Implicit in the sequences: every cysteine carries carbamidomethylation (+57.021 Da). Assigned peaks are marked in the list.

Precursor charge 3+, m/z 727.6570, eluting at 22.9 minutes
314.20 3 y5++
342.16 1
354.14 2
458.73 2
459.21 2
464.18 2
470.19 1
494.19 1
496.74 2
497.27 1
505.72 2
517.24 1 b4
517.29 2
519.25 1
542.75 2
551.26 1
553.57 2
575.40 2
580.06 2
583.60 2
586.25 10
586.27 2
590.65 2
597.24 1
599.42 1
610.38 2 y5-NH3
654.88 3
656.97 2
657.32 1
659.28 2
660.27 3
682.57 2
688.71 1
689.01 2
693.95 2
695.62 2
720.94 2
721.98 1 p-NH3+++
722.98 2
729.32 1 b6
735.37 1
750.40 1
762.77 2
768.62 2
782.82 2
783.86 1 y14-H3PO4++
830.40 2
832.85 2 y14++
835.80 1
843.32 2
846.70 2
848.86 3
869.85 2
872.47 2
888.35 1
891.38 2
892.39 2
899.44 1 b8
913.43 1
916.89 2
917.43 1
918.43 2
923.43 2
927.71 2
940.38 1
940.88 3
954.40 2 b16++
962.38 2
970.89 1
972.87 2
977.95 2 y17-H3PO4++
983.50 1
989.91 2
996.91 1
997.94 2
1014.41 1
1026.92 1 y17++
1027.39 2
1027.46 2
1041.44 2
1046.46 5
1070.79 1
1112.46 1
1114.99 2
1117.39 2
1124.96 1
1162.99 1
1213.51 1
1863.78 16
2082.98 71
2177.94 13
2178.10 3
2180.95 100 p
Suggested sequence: KLCDPDGLS(ph)DEEDQKPVR
Est. probability: 0.90
Chemical formula: C86H142N25O37PS; Theoretical neutral mass: 2179.9457 Da; Backbone bonds with an ion: 6 of 17; From protein: Protein cramped-like (CRAMP1, Q96RY5); Location: 299-316; Neutral mass: 2179.949 Da

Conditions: The analysed material came from Homo sapiens. Proteolytic enzyme: trypsin.